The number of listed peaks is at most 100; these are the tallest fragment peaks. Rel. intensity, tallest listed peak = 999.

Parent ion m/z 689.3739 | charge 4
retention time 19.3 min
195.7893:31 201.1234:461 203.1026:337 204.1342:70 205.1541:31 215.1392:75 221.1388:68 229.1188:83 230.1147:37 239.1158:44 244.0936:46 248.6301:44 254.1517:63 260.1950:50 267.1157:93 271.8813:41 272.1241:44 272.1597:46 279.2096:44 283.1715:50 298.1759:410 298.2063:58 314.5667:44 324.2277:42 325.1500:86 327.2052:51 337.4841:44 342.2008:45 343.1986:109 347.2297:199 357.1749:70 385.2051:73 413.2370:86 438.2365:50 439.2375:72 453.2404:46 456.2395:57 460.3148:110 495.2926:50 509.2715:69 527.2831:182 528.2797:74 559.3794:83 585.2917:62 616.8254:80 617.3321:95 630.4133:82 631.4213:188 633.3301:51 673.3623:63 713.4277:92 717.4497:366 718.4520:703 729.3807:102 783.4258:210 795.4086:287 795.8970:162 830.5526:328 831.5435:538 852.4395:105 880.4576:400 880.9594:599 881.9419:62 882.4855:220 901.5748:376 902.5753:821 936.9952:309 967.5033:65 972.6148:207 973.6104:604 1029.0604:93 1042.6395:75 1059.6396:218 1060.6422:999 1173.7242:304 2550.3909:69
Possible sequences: {"DLQDIIAILGLDELSEEDKKIVER": 0.90}
Mods: none | Chemical formula: C120H204N30O43 | Theoretical neutral mass: 2753.4699 Da | Mass error: -1.2 ppm | Explained intensity: 23% | Backbone bonds with an ion: 9 of 23 | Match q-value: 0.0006 | Neutral mass: 2753.466 Da
Ion assignments:
201.1234 a2+
229.1188 b2+
357.1749 b3+
585.2917 b5+
616.8254 y10++
617.3321 y10++ isotope
673.3623 y11++
729.3807 y12-NH3++
795.4086 y13++
880.4576 y15++
880.9594 y15++ isotope
882.4855 b8+
936.9952 y16++
1029.0604 y18++
Probable second peptide in the scan: TTLSAAISAVLSLK [z=2] - b2+ 203.1026, y2+ 260.1950, y3+ 347.2297, y4+ 460.3148, y5+ 559.3794, y6+ 630.4133, y7+ 717.4497, y9+ 901.5748, y11+ 1059.6396

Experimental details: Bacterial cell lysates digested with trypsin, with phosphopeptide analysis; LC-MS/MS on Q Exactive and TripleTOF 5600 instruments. Protein digestion was performed with trypsin.